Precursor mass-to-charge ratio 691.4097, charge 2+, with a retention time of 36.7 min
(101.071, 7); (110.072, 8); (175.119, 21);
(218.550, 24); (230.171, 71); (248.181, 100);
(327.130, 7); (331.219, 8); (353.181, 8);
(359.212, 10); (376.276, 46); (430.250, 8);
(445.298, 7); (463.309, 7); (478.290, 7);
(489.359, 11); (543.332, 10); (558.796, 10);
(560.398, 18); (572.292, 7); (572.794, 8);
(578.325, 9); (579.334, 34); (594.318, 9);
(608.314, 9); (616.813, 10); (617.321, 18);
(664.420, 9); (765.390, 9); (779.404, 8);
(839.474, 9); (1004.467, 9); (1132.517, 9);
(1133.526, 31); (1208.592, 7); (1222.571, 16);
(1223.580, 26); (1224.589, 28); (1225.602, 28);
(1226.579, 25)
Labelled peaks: 230.17: whole tag; 331.22: a1; 359.21: b1; 376.28: y1; 430.25: b2; 445.30: y2-18; 463.31: y2; 543.33: b3; 839.47: y6
Best match: [TMT6plex]-EALFSAASK[TMT6plex]
Certainty: fairly high, 90%
Not ruled out: none
Calculated monoisotopic mass: 1380.8019 Da | Share of listed intensity explained: 25% | Backbone bonds with an ion: 5 of 8 | Protein: Spectrin repeat containing nuclear envelope protein 1 (Syne1, A0ABK0LEP2) | Residues: 1709-1717 | Observed mass: 1380.805 Da | Residues the ladder does not order: F4-A7

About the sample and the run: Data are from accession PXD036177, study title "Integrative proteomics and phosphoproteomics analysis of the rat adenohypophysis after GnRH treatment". The sample was prepared from Rattus norvegicus. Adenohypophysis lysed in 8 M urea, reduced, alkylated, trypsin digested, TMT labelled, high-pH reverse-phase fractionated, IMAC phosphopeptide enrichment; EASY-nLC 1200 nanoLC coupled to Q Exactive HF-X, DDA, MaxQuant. Conditions of this sample: material: adenohypophysis; multiplexed conditions: negative control and GnRH (gonadorelin) treated. For digestion, trypsin was used. Fragmentation = HCD.